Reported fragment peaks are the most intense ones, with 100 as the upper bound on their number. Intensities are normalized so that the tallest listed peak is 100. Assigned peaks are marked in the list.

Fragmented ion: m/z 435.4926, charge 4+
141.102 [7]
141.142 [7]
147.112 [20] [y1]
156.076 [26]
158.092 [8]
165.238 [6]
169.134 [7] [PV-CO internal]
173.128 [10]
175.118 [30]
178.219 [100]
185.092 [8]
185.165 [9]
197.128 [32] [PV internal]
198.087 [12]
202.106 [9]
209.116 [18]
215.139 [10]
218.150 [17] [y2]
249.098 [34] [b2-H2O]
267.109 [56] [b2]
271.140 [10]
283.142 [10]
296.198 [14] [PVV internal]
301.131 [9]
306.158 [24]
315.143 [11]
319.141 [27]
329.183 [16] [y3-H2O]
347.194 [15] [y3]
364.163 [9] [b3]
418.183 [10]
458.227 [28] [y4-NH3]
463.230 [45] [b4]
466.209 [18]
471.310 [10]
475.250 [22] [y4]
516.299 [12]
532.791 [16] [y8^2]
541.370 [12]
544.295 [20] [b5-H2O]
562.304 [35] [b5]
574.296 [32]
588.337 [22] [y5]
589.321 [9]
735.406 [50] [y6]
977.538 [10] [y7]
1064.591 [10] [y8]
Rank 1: EHPVVISK[+114.0429]FIQEAK 99%
Modified residues: a diglycine remnant of ubiquitin on K8 | Molecular formula: C79H127N21O23 | Calculated mass: 1737.9414 Da | Mass error: -0.0 ppm | Explained intensity: 51% | Bonds covered: 12 of 13 | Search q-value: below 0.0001 | Residues whose order the peaks leave open: E1-H2

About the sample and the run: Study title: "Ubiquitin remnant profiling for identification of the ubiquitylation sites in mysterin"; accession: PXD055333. Material from Homo sapiens was analysed. Sample conditions: strain: HEK293T; material: cells; genotype: mysterin RING finger and ATPase mutant (H4014N/K2426A/K2775A) overexpression; extract: K-ε-GG ubiquitin remnant peptide enrichment. The proteins were cleaved with trypsin. Recorded with HCD fragmentation (instrument: Orbitrap Fusion Lumos).